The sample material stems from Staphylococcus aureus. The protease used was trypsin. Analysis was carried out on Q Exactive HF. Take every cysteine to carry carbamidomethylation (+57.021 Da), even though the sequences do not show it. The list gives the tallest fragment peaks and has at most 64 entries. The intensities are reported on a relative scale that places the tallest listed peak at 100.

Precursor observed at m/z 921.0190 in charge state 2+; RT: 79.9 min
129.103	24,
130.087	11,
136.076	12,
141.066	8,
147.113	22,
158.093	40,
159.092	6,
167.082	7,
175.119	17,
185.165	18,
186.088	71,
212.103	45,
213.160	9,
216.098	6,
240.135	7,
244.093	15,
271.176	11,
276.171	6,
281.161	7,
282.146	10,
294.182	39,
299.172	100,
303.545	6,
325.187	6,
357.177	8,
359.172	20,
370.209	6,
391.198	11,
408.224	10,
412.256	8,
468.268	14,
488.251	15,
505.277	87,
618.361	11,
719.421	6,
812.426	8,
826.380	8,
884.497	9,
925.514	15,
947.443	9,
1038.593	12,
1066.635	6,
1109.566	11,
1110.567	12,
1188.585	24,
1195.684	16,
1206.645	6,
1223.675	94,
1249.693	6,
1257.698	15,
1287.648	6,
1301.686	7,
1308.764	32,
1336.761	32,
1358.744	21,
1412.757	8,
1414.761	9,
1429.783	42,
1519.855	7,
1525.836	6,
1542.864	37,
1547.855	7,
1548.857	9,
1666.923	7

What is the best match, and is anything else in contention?
NAIIATGSRPIEIPNFK, probability 0.99

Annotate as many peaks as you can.
129.10 y1-H2O; 130.09 y1-NH3; 147.11 y1; 158.09 a2; 186.09 b2; 212.10 internal-PN; 271.18 a3; 276.17 y2-H2O; 281.16 b3-H2O; 282.15 b3-NH3; 294.18 y2; 299.17 b3; 325.19 internal-IPN; 359.17 internal-PNF; 391.20 y3-NH3; 408.22 y3; 412.26 b4; 488.25 y4-NH3; 505.28 y4; 618.36 y5; 884.50 b9; 1195.68 a12; 1206.65 b12-NH3; 1223.68 b12; 1257.70 y11; 1308.76 a13; 1336.76 b13; 1358.74 y12; 1412.76 y13-NH3; 1429.78 y13; 1519.86 a15; 1525.84 y14-NH3; 1542.86 y14; 1547.86 b15; 1548.86 b15 M+1